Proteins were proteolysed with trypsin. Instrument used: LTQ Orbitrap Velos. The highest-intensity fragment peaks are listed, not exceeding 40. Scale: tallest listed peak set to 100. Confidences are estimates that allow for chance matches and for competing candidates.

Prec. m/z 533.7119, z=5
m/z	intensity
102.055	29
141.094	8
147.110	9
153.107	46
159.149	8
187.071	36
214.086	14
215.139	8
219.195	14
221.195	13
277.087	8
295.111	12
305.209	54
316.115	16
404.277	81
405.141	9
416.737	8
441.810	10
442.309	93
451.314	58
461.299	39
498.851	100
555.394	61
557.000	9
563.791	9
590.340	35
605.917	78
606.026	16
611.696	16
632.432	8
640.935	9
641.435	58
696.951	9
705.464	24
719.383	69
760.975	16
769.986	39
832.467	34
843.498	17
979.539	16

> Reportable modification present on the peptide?
Yes - an iTRAQ 8-plex tag on the N-terminus, oxidation on M7, an iTRAQ 8-plex tag on K14 and an iTRAQ 8-plex tag on K15.

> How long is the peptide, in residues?
15 residues in total.

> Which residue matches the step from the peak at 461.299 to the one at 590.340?
The spacing of 129.041 matches glutamate (E), whose residue mass is 129.043.

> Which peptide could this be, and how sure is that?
{"[+304.2054]-VGEELFM[+15.9949]EQATLLK[+304.2054]K[+304.2054]": "99%"}

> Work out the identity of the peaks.
102.055 imm(E); 187.071 int(GE); 215.139 int(TL); 295.111 int(FM[+15.9949]); 305.209 intact tag; 404.277 b1; 405.141 int(M[+15.9949]EQ); 442.309 y2^2; 451.314 y1; 461.299 b2; 498.851 y3^2; 555.394 y4^2; 590.340 b3; 605.917 y5^2; 611.696 y10^3; 632.432 y6-H2O^2; 641.435 y6^2; 696.951 y7-NH3^2; 705.464 y7^2; 719.383 b4; 760.975 y8-H2O^2; 769.986 y8^2; 832.467 b5; 843.498 y9^2; 979.539 b6

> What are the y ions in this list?
y1, y2, y3, y4, y5, y6, y7, y8, y9 and y10.

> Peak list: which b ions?
b1, b2, b3, b4, b5 and b6.

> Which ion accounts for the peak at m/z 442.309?
Assignment for m/z 442.309: y2^2, i.e. the last 2 residues (KK), charge 2+.